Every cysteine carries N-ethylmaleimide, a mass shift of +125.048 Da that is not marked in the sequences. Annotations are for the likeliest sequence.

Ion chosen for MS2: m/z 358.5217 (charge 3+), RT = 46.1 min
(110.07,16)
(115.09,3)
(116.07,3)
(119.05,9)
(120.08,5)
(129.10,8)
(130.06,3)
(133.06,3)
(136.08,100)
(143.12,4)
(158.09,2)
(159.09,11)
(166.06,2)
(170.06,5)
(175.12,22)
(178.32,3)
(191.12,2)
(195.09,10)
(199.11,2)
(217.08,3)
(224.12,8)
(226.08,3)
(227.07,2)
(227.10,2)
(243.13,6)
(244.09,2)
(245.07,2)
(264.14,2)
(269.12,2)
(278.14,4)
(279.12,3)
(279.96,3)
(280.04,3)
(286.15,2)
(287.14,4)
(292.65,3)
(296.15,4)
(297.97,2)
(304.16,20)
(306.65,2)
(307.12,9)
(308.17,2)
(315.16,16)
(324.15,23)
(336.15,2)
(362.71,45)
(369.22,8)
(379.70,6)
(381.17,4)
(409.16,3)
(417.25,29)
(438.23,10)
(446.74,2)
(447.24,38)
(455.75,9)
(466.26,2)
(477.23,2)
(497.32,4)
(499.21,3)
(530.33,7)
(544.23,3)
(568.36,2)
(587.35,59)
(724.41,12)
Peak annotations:
y1 175.12
y2 304.16
y3 417.25
y4 530.33
y5 587.35
y6 724.41
y6(2+) 362.71
y7(2+) 455.75
b4 544.23
y1-NH3 158.09
y2-H2O 286.15
y2-NH3 287.14
y7-H2O(2+) 446.74
y7-NH3(2+) 447.24
internal-HG 195.09
internal-LE 243.13
internal-WH-CO 296.15
internal-HGL 308.17
internal-WH 324.15
internal-WHG 381.17
immonium H 110.07
immonium Y 136.08
immonium W 159.09
Top candidate: YWHGLLER, probability 99%
Chemical formula: C51H72N14O12 | Calculated monoisotopic mass: 1072.5454 Da | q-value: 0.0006 | Neutral mass: 1072.543 Da | Order not shown by the fragments: none

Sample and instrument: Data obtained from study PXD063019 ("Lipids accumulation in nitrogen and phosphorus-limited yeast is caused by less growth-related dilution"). The study's record names Yarrowia lipolytica and Rhodotorula toruloides. Recorded for this sample: strain: IFO0880; material: cells; method: label-free data-dependent acquisition, Orbitrap Fusion Lumos. Enzyme: trypsin. Fragmented by HCD.